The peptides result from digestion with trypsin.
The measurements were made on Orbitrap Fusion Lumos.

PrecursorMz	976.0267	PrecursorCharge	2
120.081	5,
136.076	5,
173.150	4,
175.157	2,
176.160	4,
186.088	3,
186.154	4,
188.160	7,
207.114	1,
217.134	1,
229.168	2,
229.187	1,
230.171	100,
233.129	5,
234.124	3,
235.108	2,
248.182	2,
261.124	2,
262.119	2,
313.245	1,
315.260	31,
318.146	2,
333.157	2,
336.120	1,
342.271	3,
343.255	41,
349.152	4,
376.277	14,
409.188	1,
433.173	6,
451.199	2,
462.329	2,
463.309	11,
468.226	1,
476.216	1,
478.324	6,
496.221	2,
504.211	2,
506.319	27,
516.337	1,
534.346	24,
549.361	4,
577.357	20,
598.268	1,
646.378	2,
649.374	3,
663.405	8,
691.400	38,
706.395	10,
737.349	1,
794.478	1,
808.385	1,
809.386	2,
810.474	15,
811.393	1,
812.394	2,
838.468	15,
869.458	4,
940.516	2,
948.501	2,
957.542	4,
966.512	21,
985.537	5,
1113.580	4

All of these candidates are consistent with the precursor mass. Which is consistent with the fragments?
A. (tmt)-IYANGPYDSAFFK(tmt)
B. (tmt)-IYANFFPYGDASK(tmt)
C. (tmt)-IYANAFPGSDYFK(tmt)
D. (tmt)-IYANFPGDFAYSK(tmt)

Answer B: (tmt)-IYANFFPYGDASK(tmt).

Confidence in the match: firm
Identified fragments: y1 = 376.277; y2 = 463.309; y3 = 534.346; y4 = 649.374; y5 = 706.395; y6 = 869.458; y7 = 966.512; y8 = 1113.580; b1 = 343.255; b2 = 506.319; b3 = 577.357; b4 = 691.400; b5 = 838.468; b6 = 985.537; y3-H2O = 516.337; y7-H2O = 948.501; a1 = 315.260; a2 = 478.324; a3 = 549.361; a4 = 663.405; a5 = 810.474; a6 = 957.542; internal AN = 186.088; internal YA-CO = 207.114; internal PY-CO = 233.129; internal NF-CO = 234.124; internal YA = 235.108; internal PY = 261.124; internal NF = 262.119; internal PYG = 318.146; internal ANF = 333.157; internal YGD = 336.120; internal YAN = 349.152; internal NFF = 409.188; internal PYGD = 433.173; internal YANF = 496.221; internal PYGDA = 504.211; immonium F = 120.081; immonium Y = 136.076; intact tag = 230.171